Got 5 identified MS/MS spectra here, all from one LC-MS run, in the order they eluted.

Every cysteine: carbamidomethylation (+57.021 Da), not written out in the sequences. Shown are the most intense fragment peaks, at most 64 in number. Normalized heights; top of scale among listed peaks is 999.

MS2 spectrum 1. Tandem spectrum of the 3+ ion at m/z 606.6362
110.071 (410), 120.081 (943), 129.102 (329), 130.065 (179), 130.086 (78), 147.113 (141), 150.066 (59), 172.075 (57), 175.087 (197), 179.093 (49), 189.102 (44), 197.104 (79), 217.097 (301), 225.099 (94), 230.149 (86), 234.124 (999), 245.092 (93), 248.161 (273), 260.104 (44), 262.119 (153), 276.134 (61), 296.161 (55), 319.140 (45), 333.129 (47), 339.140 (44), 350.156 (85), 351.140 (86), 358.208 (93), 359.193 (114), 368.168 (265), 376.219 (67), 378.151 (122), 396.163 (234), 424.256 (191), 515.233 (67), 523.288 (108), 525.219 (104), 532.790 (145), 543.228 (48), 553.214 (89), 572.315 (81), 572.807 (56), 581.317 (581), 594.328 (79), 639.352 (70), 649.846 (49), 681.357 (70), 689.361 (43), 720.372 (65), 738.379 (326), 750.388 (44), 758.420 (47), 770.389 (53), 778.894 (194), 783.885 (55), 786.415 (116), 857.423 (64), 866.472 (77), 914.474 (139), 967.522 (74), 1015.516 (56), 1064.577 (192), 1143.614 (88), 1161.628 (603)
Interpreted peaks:
110.07 imm H
120.08 imm F
129.10 y1-H2O
130.09 y1-NH3
147.11 y1
197.10 int SH-CO
225.10 int SH
230.15 y2-H2O
234.12 a2
245.09 b2-NH3
248.16 y2
262.12 b2
276.13 int FQ
296.16 int PPT
319.14 b3
339.14 int NSH
358.21 y3-H2O
359.19 y3-NH3
376.22 y3
396.16 int GNSH
424.26 int PPTK
523.29 y4
532.79 y10^2
572.32 y11-H2O^2
572.81 y11-NH3^2
581.32 y11^2
594.33 y5
649.85 y12^2
681.36 y6
720.37 y7-H2O
738.38 y7
750.39 y14^2
770.39 y15-NH3^2
778.89 y15^2
866.47 y8
967.52 y9
1064.58 y10
1143.61 y11-H2O
1161.63 y11
Rank 1: NFGNSHPPTKGSAFQTK (prob. 0.99)
Share of listed intensity explained: 75%

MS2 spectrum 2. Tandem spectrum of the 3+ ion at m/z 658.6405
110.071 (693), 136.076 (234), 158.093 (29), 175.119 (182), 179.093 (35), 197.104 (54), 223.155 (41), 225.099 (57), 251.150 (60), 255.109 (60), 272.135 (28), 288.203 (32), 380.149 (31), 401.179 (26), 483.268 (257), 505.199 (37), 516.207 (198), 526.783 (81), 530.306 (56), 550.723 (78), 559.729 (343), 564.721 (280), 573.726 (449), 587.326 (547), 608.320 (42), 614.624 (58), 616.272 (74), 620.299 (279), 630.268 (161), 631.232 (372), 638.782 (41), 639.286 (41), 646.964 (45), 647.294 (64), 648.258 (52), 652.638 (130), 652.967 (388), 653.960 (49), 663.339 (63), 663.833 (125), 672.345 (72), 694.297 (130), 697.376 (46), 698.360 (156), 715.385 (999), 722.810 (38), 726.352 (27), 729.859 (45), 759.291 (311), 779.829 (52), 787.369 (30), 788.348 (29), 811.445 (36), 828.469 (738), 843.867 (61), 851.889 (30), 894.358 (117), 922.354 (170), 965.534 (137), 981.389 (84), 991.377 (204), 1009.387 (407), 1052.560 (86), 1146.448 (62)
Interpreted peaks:
110.07 imm H
136.08 imm Y
158.09 y1-NH3
175.12 y1
197.10 int SH-CO
223.16 int HL-CO
225.10 int SH
251.15 int HL
255.11 b2-NH3
272.14 b2
288.20 y2
380.15 b6^2
401.18 b3
483.27 y8^2
505.20 b8^2
516.21 b4
526.78 y9^2
530.31 y4
564.72 b9-H2O^2
573.73 b9^2
587.33 y5
608.32 y10^2
620.30 y15^3
630.27 b10^2
631.23 b5
652.64 prec-H2O^3
652.97 prec-NH3^3
663.34 y11-H2O^2
663.83 y11-NH3^2
672.35 y11^2
694.30 b11^2
698.36 y6-NH3
715.39 y6
722.81 b12^2
729.86 y12^2
759.29 b6
779.83 b13^2
787.37 y13^2
811.45 y7-NH3
828.47 y7
843.87 b14^2
851.89 y14^2
894.36 a7
922.35 b7
965.53 y8
981.39 a8
991.38 b8-H2O
1009.39 b8
1052.56 y9
1146.45 b9
Rank 1: DREDDQYSHLQGNQLR (prob. 0.99)
Share of listed intensity explained: 90%

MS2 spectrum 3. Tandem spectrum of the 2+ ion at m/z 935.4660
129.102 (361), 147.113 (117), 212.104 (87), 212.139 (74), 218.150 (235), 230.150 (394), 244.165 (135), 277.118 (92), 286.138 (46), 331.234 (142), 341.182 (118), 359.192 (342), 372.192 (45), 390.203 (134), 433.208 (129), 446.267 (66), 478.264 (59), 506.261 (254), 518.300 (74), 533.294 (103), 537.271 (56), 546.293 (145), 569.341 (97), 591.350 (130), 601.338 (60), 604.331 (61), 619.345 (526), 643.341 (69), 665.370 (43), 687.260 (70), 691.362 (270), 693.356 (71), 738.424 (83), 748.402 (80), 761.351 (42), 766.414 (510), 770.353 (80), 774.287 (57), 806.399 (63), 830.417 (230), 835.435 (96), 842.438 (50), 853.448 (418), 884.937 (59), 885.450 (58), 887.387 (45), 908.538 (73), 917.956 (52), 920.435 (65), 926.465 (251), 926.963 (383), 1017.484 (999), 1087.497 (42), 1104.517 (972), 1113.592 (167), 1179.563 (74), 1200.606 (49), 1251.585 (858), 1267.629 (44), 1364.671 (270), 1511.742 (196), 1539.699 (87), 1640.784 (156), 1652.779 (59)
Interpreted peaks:
129.10 y1-H2O
147.11 y1
212.10 int PN
212.14 b2-H2O
218.15 y2
230.15 b2
277.12 int EF
331.23 y3
341.18 b3-H2O
359.19 b3
372.19 int EFL-H2O
390.20 int EFL
478.26 a4
506.26 b4
518.30 int KEFL
533.29 y5
537.27 int EFLF
591.35 a5
601.34 b5-H2O
604.33 y6
619.35 b5
691.36 y7
738.42 a6
748.40 b6-H2O
761.35 b14-H2O^2
766.41 b6
770.35 b14^2
835.44 b7-H2O
853.45 b7
884.94 y16^2
920.44 y9
926.47 prec-H2O^2
926.96 prec-H2O^2 iso1
1017.48 y10
1087.50 y11-NH3
1104.52 y11
1179.56 b10
1251.59 y12
1364.67 y13
1511.74 y14
1539.70 b14
1640.78 y15
1652.78 b15
Rank 1: TKEFLFSPNDSASDIAK (prob. 0.99)
Share of listed intensity explained: 84%

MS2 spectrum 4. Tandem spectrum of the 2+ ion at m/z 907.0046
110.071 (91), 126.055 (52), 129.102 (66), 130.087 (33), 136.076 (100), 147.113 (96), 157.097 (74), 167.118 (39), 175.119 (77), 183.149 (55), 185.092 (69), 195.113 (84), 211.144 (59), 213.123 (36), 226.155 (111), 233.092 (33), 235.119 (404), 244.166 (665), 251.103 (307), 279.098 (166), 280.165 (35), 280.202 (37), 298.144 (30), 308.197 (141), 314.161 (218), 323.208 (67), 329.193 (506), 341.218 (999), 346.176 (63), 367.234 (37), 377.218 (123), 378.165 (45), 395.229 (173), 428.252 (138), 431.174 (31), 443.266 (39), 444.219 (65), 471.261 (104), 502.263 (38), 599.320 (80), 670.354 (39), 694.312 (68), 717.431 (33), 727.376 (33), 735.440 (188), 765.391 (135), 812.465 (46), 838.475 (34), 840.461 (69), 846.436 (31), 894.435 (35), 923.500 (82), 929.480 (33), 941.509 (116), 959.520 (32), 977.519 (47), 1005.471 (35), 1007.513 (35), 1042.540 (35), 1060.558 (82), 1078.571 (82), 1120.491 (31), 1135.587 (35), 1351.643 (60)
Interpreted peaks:
110.07 imm H
129.10 y1-H2O
130.09 y1-NH3
136.08 imm Y
147.11 y1
157.10 int SP-CO
167.12 int PP-CO
183.15 int PL-CO
185.09 int SP
195.11 int PP
211.14 int PL
226.16 y2-H2O
235.12 b2
244.17 y2
308.20 int PPL
314.16 b3-H2O
323.21 y3-H2O
341.22 y3
395.23 int PPLS
428.25 y4
471.26 int PPLY
502.26 int PLYQ
599.32 int PPLYQ
670.35 int PPLYQA
717.43 y7-H2O
735.44 y7
838.48 y16^2
977.52 b9
1060.56 b10-H2O
1078.57 b10
Rank 1: HPPLYQAGLTPPLSPPK (prob. 0.99)
Share of listed intensity explained: 63%

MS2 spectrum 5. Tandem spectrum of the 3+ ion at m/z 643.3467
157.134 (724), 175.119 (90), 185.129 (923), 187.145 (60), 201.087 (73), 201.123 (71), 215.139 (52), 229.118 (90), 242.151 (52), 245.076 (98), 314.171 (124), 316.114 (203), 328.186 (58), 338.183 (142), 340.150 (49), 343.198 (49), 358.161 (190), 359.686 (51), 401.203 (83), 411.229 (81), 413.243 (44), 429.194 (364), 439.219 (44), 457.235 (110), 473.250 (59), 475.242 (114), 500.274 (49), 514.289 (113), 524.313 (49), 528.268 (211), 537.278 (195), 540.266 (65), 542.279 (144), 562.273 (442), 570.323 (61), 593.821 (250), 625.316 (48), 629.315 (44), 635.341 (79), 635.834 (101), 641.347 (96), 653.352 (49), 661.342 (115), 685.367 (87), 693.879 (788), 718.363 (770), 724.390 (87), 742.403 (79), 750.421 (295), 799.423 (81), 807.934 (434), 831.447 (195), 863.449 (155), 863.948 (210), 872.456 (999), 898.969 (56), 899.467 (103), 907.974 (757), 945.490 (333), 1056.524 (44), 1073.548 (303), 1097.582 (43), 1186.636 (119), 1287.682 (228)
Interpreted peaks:
157.13 a2
175.12 y1
185.13 b2
187.15 int TL-CO
201.09 int AE
201.12 int VT
215.14 int TL
229.12 int DL
242.15 int LQ
245.08 int ED
314.17 b3
316.11 int AED
328.19 int DLV
338.18 y2
340.15 int EDL-H2O
343.20 int TLQ
358.16 int EDL
359.69 y6^2
401.20 a4
429.19 b4
473.25 y8^2
475.24 y3
514.29 a5
528.27 y9-H2O^2
537.28 y9^2
542.28 b5
562.27 y4
593.82 y10^2
635.34 y11-H2O^2
635.83 y11-NH3^2
641.35 b6
661.34 y5
685.37 y12-NH3^2
693.88 y12^2
718.36 y6
724.39 b7-H2O
742.40 b7
750.42 y13^2
799.42 y14-NH3^2
807.93 y14^2
831.45 y7
863.45 y15-H2O^2
863.95 y15-NH3^2
872.46 y15^2
898.97 y16-H2O^2
899.47 y16-NH3^2
907.97 y16^2
945.49 y8
1056.52 y9-NH3
1073.55 y9
1097.58 b10
1186.64 y10
1287.68 y11
Rank 1: IAEDLVTLQNLGVSHYR (prob. 0.99)
Share of listed intensity explained: 95%

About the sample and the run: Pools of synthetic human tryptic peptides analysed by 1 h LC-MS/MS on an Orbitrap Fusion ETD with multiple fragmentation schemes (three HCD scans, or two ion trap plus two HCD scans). The sample: run type: standard. Fragmented using HCD. The peptides are synthetic standards.